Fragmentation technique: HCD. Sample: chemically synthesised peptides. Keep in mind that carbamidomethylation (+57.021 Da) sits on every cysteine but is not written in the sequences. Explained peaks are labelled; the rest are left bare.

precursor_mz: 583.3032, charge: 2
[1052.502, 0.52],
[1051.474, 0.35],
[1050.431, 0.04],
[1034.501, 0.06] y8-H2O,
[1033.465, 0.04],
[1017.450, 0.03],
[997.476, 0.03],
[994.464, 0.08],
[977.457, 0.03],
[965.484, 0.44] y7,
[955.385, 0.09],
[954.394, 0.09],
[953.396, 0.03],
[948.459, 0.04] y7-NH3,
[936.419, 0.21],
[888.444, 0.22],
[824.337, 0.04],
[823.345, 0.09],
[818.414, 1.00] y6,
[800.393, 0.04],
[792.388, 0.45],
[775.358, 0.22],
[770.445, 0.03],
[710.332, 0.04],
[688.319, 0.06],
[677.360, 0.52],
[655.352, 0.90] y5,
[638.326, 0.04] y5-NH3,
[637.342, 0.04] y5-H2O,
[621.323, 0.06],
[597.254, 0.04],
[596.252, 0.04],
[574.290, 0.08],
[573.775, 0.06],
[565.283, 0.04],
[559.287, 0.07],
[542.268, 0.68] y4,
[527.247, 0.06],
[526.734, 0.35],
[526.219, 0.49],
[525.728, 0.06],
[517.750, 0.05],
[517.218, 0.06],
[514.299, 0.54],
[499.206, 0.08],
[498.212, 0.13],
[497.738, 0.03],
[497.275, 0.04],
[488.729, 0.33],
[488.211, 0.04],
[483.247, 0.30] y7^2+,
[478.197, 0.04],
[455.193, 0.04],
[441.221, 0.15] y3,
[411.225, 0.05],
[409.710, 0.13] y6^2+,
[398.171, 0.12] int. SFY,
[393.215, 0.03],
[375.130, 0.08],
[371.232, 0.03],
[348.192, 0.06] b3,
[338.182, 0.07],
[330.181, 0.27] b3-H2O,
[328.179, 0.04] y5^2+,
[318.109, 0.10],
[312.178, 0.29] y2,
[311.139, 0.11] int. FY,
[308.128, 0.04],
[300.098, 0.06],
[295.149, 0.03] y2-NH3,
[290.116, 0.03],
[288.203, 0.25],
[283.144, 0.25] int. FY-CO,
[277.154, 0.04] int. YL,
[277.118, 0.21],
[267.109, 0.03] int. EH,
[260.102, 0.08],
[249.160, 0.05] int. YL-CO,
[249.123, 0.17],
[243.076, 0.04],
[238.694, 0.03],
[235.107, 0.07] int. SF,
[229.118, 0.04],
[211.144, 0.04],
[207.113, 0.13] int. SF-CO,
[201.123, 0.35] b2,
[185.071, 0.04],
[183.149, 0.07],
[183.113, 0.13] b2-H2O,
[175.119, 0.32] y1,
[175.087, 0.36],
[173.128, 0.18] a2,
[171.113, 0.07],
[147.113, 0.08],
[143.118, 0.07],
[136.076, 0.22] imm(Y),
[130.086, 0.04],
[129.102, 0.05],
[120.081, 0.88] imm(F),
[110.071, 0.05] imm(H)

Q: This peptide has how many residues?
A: Its length is 9 residues.

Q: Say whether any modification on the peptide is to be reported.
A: No, nothing to report.

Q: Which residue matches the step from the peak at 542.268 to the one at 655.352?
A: The separation is 113.084, consistent with leucine or isoleucine (L/I) at residue mass 113.084.

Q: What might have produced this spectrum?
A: LSFYLTEHR
Confidence: confident

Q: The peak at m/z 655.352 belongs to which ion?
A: m/z 655.352 = y5; the last 5 residues (LTEHR), charge 1+.